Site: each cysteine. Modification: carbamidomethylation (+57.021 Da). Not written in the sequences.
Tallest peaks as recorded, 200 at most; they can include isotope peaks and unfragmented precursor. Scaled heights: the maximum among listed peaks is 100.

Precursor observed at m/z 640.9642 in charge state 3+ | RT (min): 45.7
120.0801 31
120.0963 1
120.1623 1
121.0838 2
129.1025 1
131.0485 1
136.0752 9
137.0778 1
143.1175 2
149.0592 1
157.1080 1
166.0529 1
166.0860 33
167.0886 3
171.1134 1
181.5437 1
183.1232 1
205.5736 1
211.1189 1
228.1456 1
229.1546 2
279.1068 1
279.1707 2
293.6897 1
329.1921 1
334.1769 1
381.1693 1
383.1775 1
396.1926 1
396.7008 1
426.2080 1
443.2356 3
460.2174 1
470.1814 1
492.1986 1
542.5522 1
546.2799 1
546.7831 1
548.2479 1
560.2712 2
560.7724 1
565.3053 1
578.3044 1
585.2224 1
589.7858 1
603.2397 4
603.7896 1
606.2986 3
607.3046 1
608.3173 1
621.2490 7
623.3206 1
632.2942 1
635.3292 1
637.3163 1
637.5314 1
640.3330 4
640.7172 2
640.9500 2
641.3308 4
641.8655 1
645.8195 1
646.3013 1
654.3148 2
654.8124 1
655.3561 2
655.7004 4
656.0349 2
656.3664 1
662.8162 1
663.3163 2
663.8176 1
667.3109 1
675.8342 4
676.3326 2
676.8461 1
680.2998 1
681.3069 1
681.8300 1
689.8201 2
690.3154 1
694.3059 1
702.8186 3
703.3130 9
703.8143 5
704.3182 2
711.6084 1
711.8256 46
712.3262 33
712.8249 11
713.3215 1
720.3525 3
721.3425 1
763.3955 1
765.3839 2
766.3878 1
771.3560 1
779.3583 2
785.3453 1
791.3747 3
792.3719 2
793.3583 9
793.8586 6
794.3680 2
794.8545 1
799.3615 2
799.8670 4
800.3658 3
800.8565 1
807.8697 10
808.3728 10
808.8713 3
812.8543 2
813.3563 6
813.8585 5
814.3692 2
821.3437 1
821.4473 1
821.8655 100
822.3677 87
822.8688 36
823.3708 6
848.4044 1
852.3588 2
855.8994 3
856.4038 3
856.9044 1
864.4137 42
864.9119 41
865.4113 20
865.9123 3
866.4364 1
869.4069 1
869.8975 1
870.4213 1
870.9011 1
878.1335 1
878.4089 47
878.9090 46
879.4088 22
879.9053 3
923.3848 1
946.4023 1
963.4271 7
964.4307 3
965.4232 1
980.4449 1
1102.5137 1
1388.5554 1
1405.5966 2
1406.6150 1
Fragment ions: 166.0860 y(1) +F | 279.1707 y(2) +I | 228.1456 b(2) +RA | 329.1921 b(3) +T | 443.2356 b(4) +N | 606.2986 b(5) +Y | 720.3525 b(6) +N | 791.3747 b(7) +A | 396.1926 b(7)^2 | 848.4044 b(8) +G | 963.4271 b(9) +D | 560.2712 b(10)^2 +R | 603.7896 b(11)^2 +S | 654.3148 b(12)^2 +T | 711.8256 b(13)^2 +D | 793.3583 b(14)^2 +Y | 821.8655 b(15)^2 +G | 878.4089 b(16)^2 +I | 211.1189 b(2)-NH3 | 426.2080 b(4)-NH3 | 703.3130 b(6)-NH3 | 946.4023 b(9)-NH3 | 1102.5137 b(10)-NH3 | 1405.5966 b(13)-NH3 | 702.8186 b(13)-H2O^2 | 812.8543 b(15)-H2O^2 | 813.3563 b(15)-NH3^2 | 869.4069 b(16)-H2O^2 | 869.8975 b(16)-NH3^2 | 578.3044 a(5) | 143.1175 internal-GI-CO | 171.1134 internal-GI | 334.1769 internal-YGI | 460.2174 internal-DRST | 120.0801 F immonium | 136.0752 Y immonium | 121.0838 F immonium iso1 | 137.0778 Y immonium iso1 | 167.0886 y(1) iso1 | 560.7724 b(10)^2 iso1 | 607.3046 b(5) iso1 | 654.8124 b(12)^2 iso1 | 704.3182 b(6)-NH3 iso1 | 712.3262 b(13)^2 iso1 | 712.8249 b(13)^2 iso2 | 713.3215 b(13)^2 iso3 | 792.3719 b(7) iso1 | 793.8586 b(14)^2 iso1 | 813.8585 b(15)-NH3^2 iso1 | 822.3677 b(15)^2 iso1 | 822.8688 b(15)^2 iso2 | 823.3708 b(15)^2 iso3 | 878.9090 b(16)^2 iso1 | 879.4088 b(16)^2 iso2 | 879.9053 b(16)^2 iso3 | 964.4307 b(9) iso1
Peptide matches:
  RATNYNAGDRSTDYGIF - 99%
Molecular formula: C82H121N25O29 | Precursor error: -2.8 ppm | Matched intensity: 70% | Bond coverage: 15 of 16 | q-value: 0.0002 | From protein: Lysozyme C (LYZ, P61626) | Organism: Homo sapiens

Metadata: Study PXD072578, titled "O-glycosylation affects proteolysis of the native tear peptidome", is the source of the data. Sample species: Homo sapiens. Endogenous (native) tear fluid peptides were profiled to characterise circulating O-glycopeptides and how O-glycan proximity affects proteolytic cleavage. Tear fluid from two individual donors and one pooled sample was analysed label-free without enzymatic digestion. Sample conditions: material: tear fluid; extract: endogenous peptides (10 kDa filtrate). Digestion protocol: none (no protease). The instrument in this experiment was Orbitrap Eclipse; ions were fragmented by HCD.